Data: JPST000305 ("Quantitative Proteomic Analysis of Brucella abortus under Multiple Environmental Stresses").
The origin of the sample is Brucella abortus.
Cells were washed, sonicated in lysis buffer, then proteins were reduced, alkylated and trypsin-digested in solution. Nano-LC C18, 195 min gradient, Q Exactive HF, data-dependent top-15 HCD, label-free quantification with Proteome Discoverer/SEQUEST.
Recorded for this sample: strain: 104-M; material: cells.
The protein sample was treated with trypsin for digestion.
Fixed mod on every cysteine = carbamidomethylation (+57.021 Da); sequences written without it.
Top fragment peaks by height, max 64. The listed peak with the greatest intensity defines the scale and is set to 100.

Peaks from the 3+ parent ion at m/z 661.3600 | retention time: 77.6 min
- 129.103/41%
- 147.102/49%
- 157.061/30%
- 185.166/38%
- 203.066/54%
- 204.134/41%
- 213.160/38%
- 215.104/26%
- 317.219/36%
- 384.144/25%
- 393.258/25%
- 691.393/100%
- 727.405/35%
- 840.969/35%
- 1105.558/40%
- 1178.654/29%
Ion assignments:
y2: 204.134
y3: 317.219
y13^2+: 691.393
y16^2+: 840.969
b2: 203.066
y1-H2O: 129.103
int. DV: 215.104
Best candidate: SDVDLAPLTHVADAFLLGK, probability 90%
Modified residues: none; Chemical formula: C90H144N22O28; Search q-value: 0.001; Observed mass: 1981.058 Da; Stretches of unproven order: S1-D2, D4-A6, P7-L16, G18-K19